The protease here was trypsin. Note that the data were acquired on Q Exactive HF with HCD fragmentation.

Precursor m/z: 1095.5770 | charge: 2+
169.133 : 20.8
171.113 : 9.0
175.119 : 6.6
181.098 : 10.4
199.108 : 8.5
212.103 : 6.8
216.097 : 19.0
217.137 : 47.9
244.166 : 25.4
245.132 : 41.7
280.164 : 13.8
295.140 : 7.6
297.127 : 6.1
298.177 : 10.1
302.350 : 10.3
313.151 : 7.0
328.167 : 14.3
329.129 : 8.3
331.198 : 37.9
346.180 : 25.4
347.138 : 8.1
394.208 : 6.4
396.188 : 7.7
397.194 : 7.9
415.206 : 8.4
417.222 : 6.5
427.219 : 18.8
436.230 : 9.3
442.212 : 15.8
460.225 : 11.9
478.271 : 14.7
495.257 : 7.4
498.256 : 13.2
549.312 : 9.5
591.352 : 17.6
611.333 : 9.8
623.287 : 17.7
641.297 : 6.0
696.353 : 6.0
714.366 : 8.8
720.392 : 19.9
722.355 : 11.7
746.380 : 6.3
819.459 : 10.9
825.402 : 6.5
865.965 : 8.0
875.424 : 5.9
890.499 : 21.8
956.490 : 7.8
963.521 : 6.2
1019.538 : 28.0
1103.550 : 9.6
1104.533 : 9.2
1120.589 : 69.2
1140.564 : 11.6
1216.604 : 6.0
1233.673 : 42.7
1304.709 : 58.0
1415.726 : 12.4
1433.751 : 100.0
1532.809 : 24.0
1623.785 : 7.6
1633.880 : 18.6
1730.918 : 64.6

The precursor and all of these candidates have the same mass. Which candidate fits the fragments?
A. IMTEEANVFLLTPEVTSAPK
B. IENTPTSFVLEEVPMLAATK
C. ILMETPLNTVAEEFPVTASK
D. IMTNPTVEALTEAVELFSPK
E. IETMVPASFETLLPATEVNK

D: IMTNPTVEALTEAVELFSPK.

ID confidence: confident
Explained peaks:
244.166,y_2
331.198,y_3
478.271,y_4
591.352,y_5
720.392,y_6
819.459,y_7
890.499,y_8
1019.538,y_9
1120.589,y_10
1233.673,y_11
1304.709,y_12
1433.751,y_13
1532.809,y_14
1633.880,y_15
1730.918,y_16
865.965,y_16++
245.132,b_2
346.180,b_3
460.225,b_4
328.167,b_3-H2O
442.212,b_4-H2O
641.297,b_6-NH3
217.137,a_2
171.113,internal-AV
181.098,internal-PT-H2O
199.108,internal-PT
212.103,internal-NP
216.097,internal-TN
280.164,internal-PTV-H2O
295.140,internal-TNP-H2O
298.177,internal-PTV
313.151,internal-TNP
329.129,internal-MTN-H2O
347.138,internal-MTN
427.219,internal-PTVE
498.256,internal-PTVEA